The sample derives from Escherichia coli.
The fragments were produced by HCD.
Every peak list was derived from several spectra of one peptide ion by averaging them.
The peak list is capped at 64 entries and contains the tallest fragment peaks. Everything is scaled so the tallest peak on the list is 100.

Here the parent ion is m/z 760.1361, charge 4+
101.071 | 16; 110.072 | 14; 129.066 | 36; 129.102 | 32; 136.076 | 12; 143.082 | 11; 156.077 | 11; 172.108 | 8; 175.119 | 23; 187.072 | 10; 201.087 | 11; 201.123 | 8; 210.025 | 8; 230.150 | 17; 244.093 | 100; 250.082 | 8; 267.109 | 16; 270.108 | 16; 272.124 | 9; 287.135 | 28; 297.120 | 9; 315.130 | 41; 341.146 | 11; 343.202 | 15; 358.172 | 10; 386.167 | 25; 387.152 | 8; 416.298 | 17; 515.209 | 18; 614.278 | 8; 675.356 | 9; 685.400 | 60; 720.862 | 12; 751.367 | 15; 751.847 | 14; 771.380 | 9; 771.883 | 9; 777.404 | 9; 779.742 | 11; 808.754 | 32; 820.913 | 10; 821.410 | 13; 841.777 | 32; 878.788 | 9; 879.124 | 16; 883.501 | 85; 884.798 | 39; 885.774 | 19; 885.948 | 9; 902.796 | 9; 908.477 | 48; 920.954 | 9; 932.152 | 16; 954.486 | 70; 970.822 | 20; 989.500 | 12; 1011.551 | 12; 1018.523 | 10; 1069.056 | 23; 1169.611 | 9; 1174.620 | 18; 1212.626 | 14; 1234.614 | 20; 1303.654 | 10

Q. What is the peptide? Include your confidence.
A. AGDAAEVSSITKPGAEIHEYQPTPGDIKR
Confidence in the match: 0.99

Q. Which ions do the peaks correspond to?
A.
m/z 244.093: b3
m/z 883.501: y8
m/z 954.486: y17 2+
m/z 685.400: y6
m/z 908.477: y25 3+
m/z 315.130: b4
m/z 884.798: y24 3+
m/z 129.066: b2
m/z 808.754: y22 3+
m/z 841.777: y23 3+
m/z 287.135: a4
m/z 386.167: b5
m/z 175.119: y1
m/z 1069.056: y19 2+
m/z 515.209: b6
m/z 1174.620: y10
m/z 230.150: internal-TK
m/z 416.298: y3
m/z 267.109: internal-HE
m/z 932.152: y26 3+
m/z 270.108: internal-PGD
m/z 101.071: a2
m/z 751.367: b22 3+
m/z 343.202: y6 2+
m/z 110.072: immonium H
m/z 1212.626: y22 2+
m/z 1011.551: y9
m/z 720.862: y12 2+
m/z 136.076: immonium Y
m/z 989.500: y28 3+
m/z 201.087: internal-AE
m/z 779.742: y21 3+
m/z 143.082: internal-AA
m/z 1303.654: y11
m/z 187.072: internal-DA
m/z 358.172: a5
m/z 1018.523: y18 2+
m/z 272.124: internal-AAE
m/z 297.120: b4-H2O
m/z 777.404: y13 2+
m/z 614.278: b7
m/z 201.123: internal-SI
m/z 387.152: internal-DAAE